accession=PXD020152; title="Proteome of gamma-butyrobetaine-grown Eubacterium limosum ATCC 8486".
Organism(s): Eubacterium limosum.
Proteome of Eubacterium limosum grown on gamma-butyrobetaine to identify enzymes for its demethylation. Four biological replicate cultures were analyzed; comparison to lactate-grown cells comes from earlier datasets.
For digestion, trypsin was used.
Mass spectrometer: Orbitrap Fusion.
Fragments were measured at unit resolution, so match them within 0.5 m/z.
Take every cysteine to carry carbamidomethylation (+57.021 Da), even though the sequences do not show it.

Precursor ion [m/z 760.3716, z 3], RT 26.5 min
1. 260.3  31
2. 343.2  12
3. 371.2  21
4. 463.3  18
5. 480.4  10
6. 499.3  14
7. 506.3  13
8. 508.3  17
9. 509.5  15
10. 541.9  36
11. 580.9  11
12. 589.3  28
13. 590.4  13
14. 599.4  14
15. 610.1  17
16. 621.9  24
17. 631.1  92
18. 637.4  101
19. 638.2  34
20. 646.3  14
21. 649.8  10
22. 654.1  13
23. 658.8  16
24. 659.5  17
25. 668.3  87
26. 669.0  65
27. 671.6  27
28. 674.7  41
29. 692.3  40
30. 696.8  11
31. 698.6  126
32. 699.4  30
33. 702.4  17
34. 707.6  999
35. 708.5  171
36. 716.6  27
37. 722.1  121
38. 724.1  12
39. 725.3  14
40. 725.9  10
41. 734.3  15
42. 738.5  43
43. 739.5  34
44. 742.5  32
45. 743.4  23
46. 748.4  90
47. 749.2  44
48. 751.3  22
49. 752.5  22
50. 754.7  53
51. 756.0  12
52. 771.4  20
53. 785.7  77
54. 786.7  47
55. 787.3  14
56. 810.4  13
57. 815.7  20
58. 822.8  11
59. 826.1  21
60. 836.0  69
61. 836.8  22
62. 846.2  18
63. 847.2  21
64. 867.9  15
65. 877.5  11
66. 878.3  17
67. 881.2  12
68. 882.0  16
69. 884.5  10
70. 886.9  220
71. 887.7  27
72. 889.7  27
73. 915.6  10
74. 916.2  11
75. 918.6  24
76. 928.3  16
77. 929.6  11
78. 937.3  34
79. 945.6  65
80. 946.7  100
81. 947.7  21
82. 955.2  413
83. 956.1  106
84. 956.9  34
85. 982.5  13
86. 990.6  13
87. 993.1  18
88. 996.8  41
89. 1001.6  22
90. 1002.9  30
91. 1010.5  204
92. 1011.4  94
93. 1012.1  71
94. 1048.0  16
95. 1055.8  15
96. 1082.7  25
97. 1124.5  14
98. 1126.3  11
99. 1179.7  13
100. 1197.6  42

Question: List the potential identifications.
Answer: DAAIHTEVTGSDHCPVSIEIK
ID confidence: high

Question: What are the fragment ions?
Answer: 260.3 -> y2 | 589.3 -> y5 | 785.7 -> y7 | 945.6 -> y8 | 722.1 -> y13(2+) | 771.4 -> y14(2+) | 836.0 -> y15(2+) | 886.9 -> y16(2+) | 955.2 -> y17(2+) | 637.4 -> y17(3+) | 698.6 -> y19(3+) | 738.5 -> b7 | 889.7 -> b17(2+) | 1010.5 -> b19(2+) | 631.1 -> b18(3+) or y17-18(3+) | 590.4 -> y5 M+1 | 786.7 -> y7 M+1

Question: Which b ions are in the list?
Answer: b7, b17 and b19.